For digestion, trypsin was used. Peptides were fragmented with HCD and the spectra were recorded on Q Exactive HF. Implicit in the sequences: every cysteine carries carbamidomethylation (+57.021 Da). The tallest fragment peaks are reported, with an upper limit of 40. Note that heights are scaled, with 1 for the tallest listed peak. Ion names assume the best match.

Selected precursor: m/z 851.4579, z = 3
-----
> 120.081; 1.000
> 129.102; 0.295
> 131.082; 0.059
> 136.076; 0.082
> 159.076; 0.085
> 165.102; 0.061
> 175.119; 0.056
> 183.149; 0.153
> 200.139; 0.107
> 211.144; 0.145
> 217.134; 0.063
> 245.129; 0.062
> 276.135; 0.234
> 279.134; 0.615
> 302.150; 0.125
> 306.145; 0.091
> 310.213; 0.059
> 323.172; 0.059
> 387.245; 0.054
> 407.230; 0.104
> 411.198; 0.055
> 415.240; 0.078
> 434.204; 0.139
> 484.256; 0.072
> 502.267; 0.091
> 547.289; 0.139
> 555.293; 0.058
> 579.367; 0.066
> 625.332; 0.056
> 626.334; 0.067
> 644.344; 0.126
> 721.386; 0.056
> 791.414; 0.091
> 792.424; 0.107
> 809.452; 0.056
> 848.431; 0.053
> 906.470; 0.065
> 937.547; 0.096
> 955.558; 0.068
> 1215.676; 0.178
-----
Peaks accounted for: 120.081 (F immonium); 131.082 (a(2)); 136.076 (Y immonium); 159.076 (b(2)); 183.149 (internal LP-CO); 200.139 (internal AK); 211.144 (internal LP); 217.134 (internal PF-CO); 245.129 (internal PF); 276.135 (internal FQ); 279.134 (y(2)); 302.150 (internal PFG); 306.145 (b(3)); 310.213 (internal PLV); 407.230 (y(3)); 434.204 (b(4)); 502.267 (internal PFGLS); 547.289 (b(5)); 625.332 (internal PLVNNS); 626.334 (b(6)-H2O); 644.344 (b(6)); 791.414 (b(7)); 792.424 (y(7)); 848.431 (b(8)); 906.470 (y(8)); 1215.676 (y(11))
Likeliest peptide: SAFQLPFGLSAAFPLVNNSIAKPY 0.99
Chemical formula: C122H182N28O32
Intensity explained: 78%
Backbone bonds with an ion: 12 of 23
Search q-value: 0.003
Measured neutral mass: 2551.352 Da
Order taken from the database: S1-A2, L9-F13, P14-V16, N18-A21, P23-Y24